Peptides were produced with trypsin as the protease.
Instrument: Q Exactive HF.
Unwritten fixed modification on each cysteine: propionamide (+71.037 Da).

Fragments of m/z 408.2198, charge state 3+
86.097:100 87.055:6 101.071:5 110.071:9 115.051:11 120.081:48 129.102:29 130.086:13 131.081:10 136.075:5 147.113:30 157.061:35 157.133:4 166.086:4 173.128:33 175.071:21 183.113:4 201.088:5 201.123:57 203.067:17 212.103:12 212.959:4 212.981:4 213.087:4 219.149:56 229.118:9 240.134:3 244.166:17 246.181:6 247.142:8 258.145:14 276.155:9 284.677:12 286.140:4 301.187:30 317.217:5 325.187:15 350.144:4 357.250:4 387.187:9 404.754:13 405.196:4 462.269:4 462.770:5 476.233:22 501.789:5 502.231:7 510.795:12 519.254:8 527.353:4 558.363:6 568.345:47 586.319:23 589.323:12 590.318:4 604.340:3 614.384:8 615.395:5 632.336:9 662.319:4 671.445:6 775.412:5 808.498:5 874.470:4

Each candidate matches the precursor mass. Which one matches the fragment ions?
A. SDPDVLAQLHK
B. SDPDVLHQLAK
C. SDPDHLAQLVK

SDPDHLAQLVK, option C. Matched b and y ions stand at 6 for A, 6 for B and 10 for C.

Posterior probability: 0.99
Fragment assignments:
86.10 imm. L/I
147.11 y1
129.10 y1-H2O
175.07 a2
244.17 y4 2+
203.07 b2
130.09 y1-NH3
404.75 y7 2+
510.80 y9 2+
110.07 imm. H
558.36 y5
246.18 y2
671.45 y6
101.07 imm. Q
501.79 y9-H2O 2+
808.50 y7
350.14 int(PDH)
462.27 y8 2+